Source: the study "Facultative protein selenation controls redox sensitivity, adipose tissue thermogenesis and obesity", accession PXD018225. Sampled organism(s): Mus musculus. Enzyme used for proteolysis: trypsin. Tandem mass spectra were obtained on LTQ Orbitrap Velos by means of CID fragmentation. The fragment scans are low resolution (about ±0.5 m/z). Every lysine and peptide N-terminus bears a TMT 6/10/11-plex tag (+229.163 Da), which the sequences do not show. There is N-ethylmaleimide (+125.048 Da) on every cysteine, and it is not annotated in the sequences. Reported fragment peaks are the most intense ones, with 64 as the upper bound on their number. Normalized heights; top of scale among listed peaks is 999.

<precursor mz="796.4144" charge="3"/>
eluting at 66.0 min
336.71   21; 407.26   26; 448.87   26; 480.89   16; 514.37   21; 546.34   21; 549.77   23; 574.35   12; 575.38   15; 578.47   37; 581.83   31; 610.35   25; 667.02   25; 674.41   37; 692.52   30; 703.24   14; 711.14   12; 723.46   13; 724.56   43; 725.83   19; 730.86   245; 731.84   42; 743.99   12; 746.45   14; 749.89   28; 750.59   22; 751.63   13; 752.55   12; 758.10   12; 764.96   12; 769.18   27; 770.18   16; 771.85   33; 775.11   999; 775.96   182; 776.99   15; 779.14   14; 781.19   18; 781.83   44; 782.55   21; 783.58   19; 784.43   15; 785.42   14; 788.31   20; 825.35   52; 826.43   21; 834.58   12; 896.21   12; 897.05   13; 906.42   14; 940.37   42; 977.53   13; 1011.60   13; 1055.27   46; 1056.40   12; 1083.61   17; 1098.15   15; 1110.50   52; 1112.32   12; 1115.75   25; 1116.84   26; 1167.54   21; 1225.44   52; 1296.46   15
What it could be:
1. KLLM(+15.99)MAGIDDCYTSAR - medium, 75%
2. KLLMM(+15.99)AGIDDCYTSAR - very low, 15%
Too few site-determining ions to place the modification firmly.
Fragment ions (top candidate):
mz,ion
1225.44,y10+
825.35,y6+
1055.27,y8+
781.83,b10++
724.56,b9++
940.37,y7+
581.83,b6++
407.26,b3++
610.35,b7++
667.02,b8++
546.34,b5++
826.43,y6+ isotope
1056.40,y8+ isotope